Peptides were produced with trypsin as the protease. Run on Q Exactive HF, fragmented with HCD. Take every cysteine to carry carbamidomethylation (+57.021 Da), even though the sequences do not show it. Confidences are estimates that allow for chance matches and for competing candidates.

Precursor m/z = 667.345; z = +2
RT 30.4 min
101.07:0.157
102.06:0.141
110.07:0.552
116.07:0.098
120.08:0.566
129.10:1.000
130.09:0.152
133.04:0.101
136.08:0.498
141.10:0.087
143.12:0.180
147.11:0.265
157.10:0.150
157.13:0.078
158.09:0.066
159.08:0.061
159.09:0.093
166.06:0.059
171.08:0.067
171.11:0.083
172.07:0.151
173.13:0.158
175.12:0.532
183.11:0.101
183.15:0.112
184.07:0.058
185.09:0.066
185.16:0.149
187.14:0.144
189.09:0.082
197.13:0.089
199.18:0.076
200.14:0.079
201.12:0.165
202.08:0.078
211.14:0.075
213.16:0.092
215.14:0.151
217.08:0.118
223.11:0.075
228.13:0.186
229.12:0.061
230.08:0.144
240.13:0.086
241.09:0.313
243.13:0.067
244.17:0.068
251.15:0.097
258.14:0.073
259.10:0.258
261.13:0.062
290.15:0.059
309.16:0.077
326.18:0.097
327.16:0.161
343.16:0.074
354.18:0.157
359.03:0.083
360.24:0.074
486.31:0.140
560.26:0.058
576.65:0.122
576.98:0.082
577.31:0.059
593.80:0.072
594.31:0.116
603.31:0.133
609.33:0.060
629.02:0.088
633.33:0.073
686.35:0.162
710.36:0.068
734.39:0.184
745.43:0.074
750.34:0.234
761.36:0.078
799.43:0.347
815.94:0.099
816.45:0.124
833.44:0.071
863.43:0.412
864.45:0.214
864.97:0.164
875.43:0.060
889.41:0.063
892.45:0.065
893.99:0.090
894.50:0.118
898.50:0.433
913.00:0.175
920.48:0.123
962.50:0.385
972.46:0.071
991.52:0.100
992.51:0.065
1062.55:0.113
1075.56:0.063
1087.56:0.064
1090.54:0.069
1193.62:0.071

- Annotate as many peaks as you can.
  175.12  y1 +R
290.15  y2 +D
603.31  y5 +EAL
750.34  y6 +M[+15.9949]
863.43  y7 +I
962.50  y8 +V
172.07  b2 +GN
259.10  b3 +S
158.09  y1-NH3
686.35  y6-CH4SO
799.43  y7-CH4SO
898.50  y8-CH4SO
241.09  b3-H2O
354.18  b4-H2O
102.06  imm E

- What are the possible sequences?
  GNSIVIM[+15.9949]EALDR
Match probability: 99%

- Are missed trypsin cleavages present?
  No missed cleavages.

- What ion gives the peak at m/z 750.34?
  The peak at m/z 750.34 is y6: the last 6 residues (MEALDR), charge 1+.

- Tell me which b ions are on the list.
  b2 and b3.